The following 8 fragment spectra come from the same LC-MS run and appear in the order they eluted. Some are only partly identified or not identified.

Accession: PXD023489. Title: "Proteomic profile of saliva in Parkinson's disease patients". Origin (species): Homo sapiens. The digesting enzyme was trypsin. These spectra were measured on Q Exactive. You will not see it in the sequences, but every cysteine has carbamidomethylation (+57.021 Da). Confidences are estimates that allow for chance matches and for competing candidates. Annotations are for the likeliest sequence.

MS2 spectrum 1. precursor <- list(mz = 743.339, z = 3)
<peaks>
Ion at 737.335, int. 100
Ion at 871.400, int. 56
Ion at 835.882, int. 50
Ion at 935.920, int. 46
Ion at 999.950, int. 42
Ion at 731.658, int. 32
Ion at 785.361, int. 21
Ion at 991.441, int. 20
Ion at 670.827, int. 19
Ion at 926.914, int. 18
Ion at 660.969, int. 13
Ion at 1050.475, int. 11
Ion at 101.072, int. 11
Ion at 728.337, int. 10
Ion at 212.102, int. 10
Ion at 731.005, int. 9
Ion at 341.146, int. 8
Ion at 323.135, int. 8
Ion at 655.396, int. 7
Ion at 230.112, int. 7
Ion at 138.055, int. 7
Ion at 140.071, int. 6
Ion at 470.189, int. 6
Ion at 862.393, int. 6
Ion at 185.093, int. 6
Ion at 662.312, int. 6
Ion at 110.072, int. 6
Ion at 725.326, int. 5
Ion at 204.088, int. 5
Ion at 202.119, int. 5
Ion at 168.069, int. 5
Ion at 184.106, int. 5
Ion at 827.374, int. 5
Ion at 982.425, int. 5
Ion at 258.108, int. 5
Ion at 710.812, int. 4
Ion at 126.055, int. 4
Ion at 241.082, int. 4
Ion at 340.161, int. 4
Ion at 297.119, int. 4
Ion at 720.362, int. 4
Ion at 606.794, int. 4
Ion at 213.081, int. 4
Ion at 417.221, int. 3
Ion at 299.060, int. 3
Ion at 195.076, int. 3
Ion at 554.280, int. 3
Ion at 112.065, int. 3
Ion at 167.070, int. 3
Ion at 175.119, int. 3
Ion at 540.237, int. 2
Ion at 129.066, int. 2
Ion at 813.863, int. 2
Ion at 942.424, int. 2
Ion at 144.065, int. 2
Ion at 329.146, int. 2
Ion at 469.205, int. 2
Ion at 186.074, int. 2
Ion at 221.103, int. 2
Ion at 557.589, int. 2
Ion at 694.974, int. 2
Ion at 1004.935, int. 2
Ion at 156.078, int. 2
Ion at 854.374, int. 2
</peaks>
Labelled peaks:
m/z 175.119: y1
m/z 417.221: y4
m/z 554.280: y5
m/z 606.794: y11++
m/z 670.827: y12++
m/z 728.337: y13++
m/z 785.361: y14++
m/z 835.882: y15++
m/z 871.400: y16++
m/z 935.920: y17++
m/z 999.950: y18++
m/z 1050.475: y19++
m/z 230.112: b2
m/z 662.312: y12-NH3++
m/z 827.374: y15-NH3++
m/z 862.393: y16-H2O++
m/z 926.914: y17-H2O++
m/z 991.441: y18-NH3++
m/z 212.102: b2-H2O
m/z 340.161: b3-H2O
m/z 341.146: b3-NH3
m/z 469.205: b4-H2O
m/z 470.189: b4-NH3
m/z 540.237: b5-H2O
m/z 101.072: a1
m/z 202.119: a2
m/z 737.335: prec-H2O+++
m/z 258.108: int(QE)
m/z 329.146: int(QEA)
m/z 110.072: immonium H
Possible sequences:
#1 QTQEATNDQNRGTETHGQGR (prob. 99%)
Monoisotopic mass: 2226.9962 Da
Explained intensity: 74%
Backbone bonds with an ion: 12 of 19
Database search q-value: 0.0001
Neutral mass: 2226.995 Da

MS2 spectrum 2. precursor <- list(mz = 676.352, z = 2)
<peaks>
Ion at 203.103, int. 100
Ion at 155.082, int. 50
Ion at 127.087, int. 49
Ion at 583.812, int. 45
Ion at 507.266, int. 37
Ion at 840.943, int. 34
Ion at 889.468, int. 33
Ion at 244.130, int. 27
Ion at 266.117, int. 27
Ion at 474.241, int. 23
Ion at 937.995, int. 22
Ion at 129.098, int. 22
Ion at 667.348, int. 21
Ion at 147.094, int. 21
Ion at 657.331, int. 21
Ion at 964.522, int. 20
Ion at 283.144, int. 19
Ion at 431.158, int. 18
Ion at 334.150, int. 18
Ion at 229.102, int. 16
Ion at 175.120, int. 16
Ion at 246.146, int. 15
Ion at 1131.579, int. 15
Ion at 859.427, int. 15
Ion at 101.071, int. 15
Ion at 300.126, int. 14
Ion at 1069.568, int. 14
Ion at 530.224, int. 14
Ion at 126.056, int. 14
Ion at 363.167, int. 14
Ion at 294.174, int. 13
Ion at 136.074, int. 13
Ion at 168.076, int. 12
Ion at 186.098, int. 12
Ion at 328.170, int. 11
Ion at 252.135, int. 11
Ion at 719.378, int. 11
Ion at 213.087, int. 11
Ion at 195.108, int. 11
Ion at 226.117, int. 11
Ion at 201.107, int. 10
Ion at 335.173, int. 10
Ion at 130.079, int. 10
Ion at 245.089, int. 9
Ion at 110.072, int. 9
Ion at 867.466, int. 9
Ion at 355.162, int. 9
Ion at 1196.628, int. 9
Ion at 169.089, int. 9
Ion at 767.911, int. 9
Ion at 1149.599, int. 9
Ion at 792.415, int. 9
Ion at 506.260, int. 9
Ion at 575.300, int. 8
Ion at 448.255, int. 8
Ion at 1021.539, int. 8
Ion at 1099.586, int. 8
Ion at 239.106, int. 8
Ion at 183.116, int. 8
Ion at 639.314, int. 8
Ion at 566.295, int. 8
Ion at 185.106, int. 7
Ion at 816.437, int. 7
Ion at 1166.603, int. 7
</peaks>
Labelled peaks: none made
Possible sequences: unassigned
Neutral mass: 1350.689 Da

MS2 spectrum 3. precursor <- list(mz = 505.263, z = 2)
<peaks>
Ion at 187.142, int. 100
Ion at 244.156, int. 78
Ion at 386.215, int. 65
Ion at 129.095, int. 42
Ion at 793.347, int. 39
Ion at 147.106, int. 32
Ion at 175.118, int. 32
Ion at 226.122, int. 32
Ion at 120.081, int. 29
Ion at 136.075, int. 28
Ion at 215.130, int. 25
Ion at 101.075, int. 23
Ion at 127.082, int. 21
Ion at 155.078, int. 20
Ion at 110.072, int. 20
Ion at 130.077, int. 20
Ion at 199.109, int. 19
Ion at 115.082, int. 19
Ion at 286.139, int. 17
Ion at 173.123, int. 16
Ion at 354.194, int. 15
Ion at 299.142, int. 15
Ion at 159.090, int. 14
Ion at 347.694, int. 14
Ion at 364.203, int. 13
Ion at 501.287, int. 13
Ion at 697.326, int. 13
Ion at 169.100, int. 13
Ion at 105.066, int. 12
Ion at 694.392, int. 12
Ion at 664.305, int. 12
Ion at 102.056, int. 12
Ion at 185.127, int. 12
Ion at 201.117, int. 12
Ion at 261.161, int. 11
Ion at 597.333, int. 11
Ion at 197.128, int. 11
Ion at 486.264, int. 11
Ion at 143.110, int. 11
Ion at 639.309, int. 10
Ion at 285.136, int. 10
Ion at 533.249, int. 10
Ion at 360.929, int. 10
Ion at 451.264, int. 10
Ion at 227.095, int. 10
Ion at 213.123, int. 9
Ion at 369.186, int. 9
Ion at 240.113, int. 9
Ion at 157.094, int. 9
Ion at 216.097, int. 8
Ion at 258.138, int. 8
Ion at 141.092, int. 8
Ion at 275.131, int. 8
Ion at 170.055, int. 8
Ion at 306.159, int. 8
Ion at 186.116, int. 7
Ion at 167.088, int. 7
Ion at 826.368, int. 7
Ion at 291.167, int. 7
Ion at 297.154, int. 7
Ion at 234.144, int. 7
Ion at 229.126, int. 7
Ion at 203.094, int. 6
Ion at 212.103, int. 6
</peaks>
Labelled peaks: none made
Possible sequences: no confident match
Neutral mass: 1008.511 Da

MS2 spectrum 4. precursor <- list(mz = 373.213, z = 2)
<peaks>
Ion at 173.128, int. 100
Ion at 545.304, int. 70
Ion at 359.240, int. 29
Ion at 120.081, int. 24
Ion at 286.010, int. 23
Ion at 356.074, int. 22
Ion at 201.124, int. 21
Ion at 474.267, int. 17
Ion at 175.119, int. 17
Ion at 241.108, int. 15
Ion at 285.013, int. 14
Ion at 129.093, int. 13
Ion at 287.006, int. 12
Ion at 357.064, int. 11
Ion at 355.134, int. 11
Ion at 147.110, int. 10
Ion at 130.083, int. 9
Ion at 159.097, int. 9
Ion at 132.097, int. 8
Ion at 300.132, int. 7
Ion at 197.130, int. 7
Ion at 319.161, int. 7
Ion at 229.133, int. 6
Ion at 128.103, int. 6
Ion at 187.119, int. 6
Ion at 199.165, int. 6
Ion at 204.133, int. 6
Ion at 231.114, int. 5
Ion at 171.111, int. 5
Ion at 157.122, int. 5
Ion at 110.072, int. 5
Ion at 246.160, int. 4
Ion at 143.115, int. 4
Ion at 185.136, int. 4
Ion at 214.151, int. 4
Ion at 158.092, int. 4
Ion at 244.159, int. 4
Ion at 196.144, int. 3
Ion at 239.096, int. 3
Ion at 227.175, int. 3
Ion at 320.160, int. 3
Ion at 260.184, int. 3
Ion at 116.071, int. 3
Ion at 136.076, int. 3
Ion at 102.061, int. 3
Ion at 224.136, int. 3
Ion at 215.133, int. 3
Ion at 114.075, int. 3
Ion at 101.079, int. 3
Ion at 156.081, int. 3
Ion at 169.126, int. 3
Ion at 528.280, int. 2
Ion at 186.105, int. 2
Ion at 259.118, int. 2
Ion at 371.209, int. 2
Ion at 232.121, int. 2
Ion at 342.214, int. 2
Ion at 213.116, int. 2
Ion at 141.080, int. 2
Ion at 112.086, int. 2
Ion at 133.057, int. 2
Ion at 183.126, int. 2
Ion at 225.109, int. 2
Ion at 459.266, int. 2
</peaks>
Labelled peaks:
m/z 175.119: y1
m/z 246.160: y2
m/z 359.240: y3
m/z 474.267: y4
m/z 545.304: y5
m/z 201.124: b2
m/z 158.092: y1-NH3
m/z 229.133: y2-NH3
m/z 342.214: y3-NH3
m/z 528.280: y5-NH3
m/z 173.128: a2
m/z 112.086: immonium R-NH3
Possible sequences:
#1 SLADIAR (prob. 85%)
#2 other (prob. 15%)
Monoisotopic mass: 744.4130 Da
Explained intensity: 46%
Backbone bonds with an ion: 5 of 6
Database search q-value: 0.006
Neutral mass: 744.411 Da

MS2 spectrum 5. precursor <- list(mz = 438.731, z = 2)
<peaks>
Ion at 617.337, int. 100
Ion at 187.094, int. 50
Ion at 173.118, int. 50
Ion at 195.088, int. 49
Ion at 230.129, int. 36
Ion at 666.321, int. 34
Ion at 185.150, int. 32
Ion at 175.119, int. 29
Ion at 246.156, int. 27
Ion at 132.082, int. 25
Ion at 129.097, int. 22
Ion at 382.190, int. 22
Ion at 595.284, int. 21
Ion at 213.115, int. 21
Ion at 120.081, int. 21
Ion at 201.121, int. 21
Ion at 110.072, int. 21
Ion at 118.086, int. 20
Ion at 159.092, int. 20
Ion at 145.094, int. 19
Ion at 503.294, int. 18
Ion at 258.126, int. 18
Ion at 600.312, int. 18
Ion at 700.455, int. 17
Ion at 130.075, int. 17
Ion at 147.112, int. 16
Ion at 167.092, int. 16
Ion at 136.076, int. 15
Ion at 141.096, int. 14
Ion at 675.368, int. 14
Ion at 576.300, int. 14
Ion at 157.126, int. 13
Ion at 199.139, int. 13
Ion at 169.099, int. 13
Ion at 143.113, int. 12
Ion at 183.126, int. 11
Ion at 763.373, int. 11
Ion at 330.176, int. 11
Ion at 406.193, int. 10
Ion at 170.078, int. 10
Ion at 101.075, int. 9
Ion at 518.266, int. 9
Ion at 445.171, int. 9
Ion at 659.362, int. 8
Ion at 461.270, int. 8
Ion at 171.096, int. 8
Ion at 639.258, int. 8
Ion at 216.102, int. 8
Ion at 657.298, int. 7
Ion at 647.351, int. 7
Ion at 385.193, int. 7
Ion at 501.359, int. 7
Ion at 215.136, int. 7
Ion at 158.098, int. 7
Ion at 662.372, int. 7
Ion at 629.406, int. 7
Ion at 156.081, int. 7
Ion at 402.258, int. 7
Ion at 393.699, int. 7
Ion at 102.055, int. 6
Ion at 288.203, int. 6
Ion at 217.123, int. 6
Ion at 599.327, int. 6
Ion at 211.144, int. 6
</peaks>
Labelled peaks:
m/z 175.119: y1
m/z 246.156: y2
m/z 595.284: y5
m/z 666.321: y6
m/z 763.373: y7
m/z 382.190: y7++
m/z 211.144: b2
m/z 120.081: immonium F
Possible sequences:
#1 LPASFDAR (prob. 80%)
#2 other (prob. 20%)
Neutral mass: 875.447 Da

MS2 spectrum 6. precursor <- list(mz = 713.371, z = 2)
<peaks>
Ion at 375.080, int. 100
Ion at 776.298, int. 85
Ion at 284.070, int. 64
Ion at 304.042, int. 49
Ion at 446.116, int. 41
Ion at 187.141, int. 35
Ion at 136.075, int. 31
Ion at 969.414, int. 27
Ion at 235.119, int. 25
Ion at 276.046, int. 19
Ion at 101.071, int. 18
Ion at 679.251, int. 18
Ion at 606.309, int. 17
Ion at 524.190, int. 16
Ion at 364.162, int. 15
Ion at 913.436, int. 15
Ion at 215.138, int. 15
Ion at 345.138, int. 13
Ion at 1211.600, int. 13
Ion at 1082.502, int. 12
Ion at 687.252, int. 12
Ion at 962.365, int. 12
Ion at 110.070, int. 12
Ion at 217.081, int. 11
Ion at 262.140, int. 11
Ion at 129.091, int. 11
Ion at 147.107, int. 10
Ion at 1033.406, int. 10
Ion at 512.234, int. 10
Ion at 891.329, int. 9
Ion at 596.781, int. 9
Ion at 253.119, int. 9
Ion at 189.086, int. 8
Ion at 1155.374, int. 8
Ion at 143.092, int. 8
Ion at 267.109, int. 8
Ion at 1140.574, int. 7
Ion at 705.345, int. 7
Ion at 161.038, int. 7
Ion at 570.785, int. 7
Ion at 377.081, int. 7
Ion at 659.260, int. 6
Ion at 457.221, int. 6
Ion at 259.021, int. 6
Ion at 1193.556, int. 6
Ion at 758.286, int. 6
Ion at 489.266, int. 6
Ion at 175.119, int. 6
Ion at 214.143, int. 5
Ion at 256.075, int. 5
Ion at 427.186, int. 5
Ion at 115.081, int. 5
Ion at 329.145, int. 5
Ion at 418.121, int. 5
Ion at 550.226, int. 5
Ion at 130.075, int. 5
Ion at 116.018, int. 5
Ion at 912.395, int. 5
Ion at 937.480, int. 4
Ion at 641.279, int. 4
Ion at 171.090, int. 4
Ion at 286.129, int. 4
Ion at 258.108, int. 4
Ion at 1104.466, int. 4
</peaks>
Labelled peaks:
m/z 262.140: y2
m/z 489.266: y4
m/z 705.345: y6
m/z 913.436: y8
m/z 457.221: y8++
m/z 1140.574: y11
m/z 570.785: y11++
m/z 1211.600: y12
m/z 606.309: y12++
m/z 215.138: b2
m/z 937.480: b10
m/z 187.141: a2
m/z 110.070: immonium H
Possible sequences:
#1 TLAGGIHATDLNDK (prob. 90%)
Monoisotopic mass: 1424.7260 Da
Explained intensity: 16%
Backbone bonds with an ion: 6 of 13
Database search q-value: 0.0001
Neutral mass: 1424.727 Da
Likely interfering peptide: SEQLGGDVESYDK (2+, m/z 713.82): b2 217.081, b3 345.138, y4 512.234, y5 641.279, y8 912.395, y9 969.414, y10 1082.502

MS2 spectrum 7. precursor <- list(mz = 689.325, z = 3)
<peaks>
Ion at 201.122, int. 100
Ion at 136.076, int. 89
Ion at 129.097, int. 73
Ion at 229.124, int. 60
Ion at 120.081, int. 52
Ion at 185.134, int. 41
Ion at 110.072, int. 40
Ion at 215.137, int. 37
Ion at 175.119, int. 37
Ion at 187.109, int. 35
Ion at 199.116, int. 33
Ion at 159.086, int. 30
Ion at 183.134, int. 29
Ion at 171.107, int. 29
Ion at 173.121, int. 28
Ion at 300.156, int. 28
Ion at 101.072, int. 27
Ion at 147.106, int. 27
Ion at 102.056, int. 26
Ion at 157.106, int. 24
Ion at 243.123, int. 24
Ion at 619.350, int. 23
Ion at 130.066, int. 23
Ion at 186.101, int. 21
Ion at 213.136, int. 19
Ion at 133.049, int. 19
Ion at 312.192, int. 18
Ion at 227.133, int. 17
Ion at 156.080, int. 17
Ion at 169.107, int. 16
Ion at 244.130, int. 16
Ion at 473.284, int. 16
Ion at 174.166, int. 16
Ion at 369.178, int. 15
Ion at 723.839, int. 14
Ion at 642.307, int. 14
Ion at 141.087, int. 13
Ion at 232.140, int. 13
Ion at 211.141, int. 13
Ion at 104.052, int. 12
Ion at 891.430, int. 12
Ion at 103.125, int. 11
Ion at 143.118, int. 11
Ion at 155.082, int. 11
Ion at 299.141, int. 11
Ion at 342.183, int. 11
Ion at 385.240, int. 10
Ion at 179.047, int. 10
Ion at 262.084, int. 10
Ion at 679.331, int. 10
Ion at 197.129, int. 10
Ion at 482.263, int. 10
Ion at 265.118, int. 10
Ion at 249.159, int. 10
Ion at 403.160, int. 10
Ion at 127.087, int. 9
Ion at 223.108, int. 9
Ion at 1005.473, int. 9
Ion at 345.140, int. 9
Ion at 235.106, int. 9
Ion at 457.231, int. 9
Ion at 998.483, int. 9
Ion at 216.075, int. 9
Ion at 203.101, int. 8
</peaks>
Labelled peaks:
m/z 175.119: y1
m/z 232.140: y2
m/z 473.284: y4
m/z 642.307: y12++
m/z 723.839: y13++
m/z 457.231: b4
m/z 201.122: a2
m/z 101.072: immonium Q
m/z 102.056: immonium E
m/z 110.072: immonium H
m/z 136.076: immonium Y
Possible sequences:
#1 DIVEYYNDSNGSHVLQGR (prob. 90%)
Monoisotopic mass: 2064.9501 Da
Explained intensity: 27%
Backbone bonds with an ion: 6 of 17
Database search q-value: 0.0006
Neutral mass: 2064.953 Da

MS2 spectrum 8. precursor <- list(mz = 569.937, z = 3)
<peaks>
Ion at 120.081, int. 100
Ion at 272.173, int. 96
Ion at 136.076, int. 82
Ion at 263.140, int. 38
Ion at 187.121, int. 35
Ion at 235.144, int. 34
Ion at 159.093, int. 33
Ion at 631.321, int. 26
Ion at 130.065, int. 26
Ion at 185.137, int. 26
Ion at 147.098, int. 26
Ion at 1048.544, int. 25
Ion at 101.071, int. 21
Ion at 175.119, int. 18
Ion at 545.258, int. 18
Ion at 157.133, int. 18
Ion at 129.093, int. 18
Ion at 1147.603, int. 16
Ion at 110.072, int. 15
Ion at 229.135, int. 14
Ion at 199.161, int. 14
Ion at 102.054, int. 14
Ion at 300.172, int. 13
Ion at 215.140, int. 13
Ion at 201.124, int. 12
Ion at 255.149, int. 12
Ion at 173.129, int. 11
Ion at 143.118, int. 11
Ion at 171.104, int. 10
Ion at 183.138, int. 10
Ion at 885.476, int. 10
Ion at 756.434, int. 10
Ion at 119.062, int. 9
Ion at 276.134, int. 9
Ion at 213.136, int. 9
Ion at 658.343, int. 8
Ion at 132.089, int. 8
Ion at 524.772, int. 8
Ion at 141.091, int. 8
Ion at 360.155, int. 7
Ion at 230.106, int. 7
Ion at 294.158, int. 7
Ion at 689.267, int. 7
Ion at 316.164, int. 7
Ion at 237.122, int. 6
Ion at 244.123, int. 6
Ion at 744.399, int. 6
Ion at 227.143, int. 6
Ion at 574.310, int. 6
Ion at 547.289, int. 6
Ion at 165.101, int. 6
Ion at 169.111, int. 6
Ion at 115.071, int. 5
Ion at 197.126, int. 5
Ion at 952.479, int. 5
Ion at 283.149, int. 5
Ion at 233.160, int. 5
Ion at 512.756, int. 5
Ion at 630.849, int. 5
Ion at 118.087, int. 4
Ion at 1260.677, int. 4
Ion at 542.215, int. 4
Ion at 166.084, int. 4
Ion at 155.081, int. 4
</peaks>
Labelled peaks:
m/z 175.119: y1
m/z 272.173: y2
m/z 631.321: y5
m/z 316.164: y5++
m/z 744.399: y6
m/z 255.149: y2-NH3
m/z 360.155: int(PFD)
m/z 101.071: immonium Q
m/z 102.054: immonium E
m/z 120.081: immonium F
Possible sequences:
#1 TQSDAGEFQLPFDPR (prob. 90%)
Monoisotopic mass: 1706.7900 Da
Explained intensity: 30%
Backbone bonds with an ion: 4 of 14
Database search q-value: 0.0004
Neutral mass: 1706.789 Da